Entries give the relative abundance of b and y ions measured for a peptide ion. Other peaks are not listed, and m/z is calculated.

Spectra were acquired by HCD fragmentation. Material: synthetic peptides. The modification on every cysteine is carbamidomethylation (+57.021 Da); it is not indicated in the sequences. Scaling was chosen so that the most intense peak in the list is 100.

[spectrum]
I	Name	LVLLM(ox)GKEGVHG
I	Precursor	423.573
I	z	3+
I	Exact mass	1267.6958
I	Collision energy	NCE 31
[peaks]
- 213.098 72 [y2+]
- 213.160 79 [b2+]
- 312.167 4 [y3+]
- 313.666 1 [y6++]
- 326.244 8 [b3+]
- 342.177 3 [y7++]
- 369.188 15 [y4+]
- 415.695 90 [y8++]
- 472.237 100 [y9++]
- 498.231 18 [y5+]
- 528.779 98 [y10++]
- 578.313 29 [y11++]
- 626.326 8 [y6+]
- 683.347 63 [y7+]
- 830.383 55 [y8+]
- 943.467 14 [y9+]

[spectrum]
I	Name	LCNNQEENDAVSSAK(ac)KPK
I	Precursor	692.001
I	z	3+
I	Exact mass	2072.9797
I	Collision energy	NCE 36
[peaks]
- 147.113 5 [y1+]
- 244.166 31 [y2+]
- 274.122 24 [b2+]
- 307.205 4 [y5++]
- 350.721 4 [y6++]
- 372.261 27 [y3+]
- 394.237 15 [y7++]
- 502.208 8 [b4+]
- 542.366 13 [y4+]
- 613.403 17 [y5+]
- 630.266 13 [b5+]
- 700.435 24 [y6+]
- 722.868 4 [y13++]
- 759.309 4 [b6+]
- 787.467 100 [y7+]
- 843.918 3 [y15++]
- 886.536 28 [y8+]
- 888.352 4 [b7+]
- 900.940 3 [y16++]
- 957.573 18 [y9+]
- 1072.600 9 [y10+]
- 1117.422 4 [b9+]
- 1186.643 11 [y11+]
- 1315.685 9 [y12+]
- 1444.728 5 [y13+]

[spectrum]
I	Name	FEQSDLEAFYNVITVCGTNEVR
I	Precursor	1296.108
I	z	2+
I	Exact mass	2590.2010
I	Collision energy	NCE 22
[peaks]
- 175.119 10 [y1+]
- 274.187 3 [y2+]
- 403.230 3 [y3+]
- 517.273 8 [y4+]
- 607.236 4 [b5+]
- 675.342 20 [y6+]
- 720.320 8 [b6+]
- 835.373 100 [y7+]
- 849.362 17 [b7+]
- 920.400 18 [b8+]
- 934.441 20 [y8+]
- 1035.489 85 [y9+]
- 1067.468 20 [b9+]
- 1148.573 37 [y10+]
- 1158.052 3 [y20++]
- 1230.531 14 [b10+]
- 1247.641 7 [y11+]
- 1344.574 4 [b11+]
- 1361.684 20 [y12+]
- 1443.643 15 [b12+]
- 1524.748 13 [y13+]
- 1556.727 15 [b13+]
- 1657.774 4 [b14+]

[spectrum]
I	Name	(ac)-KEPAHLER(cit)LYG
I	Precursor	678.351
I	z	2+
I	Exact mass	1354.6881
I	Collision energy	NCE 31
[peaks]
- 171.113 28 [b1+]
- 239.103 100 [y2+]
- 300.155 46 [b2+]
- 352.187 12 [y3+]
- 424.219 9 [b7++]
- 468.245 3 [b4+]
- 502.762 34 [b8++]
- 559.304 16 [b9++]
- 605.304 18 [b5+]
- 718.388 19 [b6+]
- 847.431 16 [b7+]
- 1004.516 12 [b8+]
- 1056.547 20 [y9+]
- 1117.600 31 [b9+]
- 1185.590 2 [y10+]

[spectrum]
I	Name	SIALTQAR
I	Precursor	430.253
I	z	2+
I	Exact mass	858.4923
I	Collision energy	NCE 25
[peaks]
- 175.119 1 [y1+]
- 201.123 23 [b2+]
- 246.156 1 [y2+]
- 272.160 13 [b3+]
- 374.215 4 [y3+]
- 475.262 22 [y4+]
- 588.346 20 [y5+]
- 659.383 100 [y6+]